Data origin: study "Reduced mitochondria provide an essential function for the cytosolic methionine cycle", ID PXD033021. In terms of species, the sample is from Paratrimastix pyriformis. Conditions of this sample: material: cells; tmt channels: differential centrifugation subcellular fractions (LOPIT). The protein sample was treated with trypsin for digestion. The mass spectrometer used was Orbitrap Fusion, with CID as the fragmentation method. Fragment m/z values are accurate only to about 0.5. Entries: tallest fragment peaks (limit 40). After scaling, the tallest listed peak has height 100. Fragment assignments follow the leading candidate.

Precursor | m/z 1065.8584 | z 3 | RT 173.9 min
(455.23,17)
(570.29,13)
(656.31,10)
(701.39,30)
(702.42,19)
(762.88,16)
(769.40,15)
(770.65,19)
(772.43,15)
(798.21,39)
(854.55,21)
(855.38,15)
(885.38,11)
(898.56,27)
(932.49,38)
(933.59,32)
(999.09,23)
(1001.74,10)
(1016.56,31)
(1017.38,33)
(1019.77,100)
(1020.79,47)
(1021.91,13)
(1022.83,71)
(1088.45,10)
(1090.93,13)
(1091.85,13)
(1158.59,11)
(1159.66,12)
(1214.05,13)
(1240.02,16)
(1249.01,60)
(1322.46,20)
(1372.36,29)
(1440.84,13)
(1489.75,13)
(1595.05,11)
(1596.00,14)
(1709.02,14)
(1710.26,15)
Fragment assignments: 455.23 y4, 701.39 y6, 772.43 y7, 1016.56 y9, 1158.59 y11, 1214.05 y22^2+, 656.31 b4, 769.40 b5, 932.49 b6, 1595.05 b12, 798.21 b12^2+, 854.55 b13^2+, 1090.93 b18^2+, 1001.74 b7-H2O, 1019.77 b16^2+ or b7
Putative peptide: (tmt)-LLAELYSPEDYALSNEAADEAFVHDAL
Confidence in the match: high, 90%
Formula: C141[13C]4H216N31[15N]O49 | Mass error: +1.1 ppm | Cleavages seen: 10 of 26 | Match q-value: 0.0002 | Organism: Paratrimastix pyriformis | Neutral mass: 3194.553 Da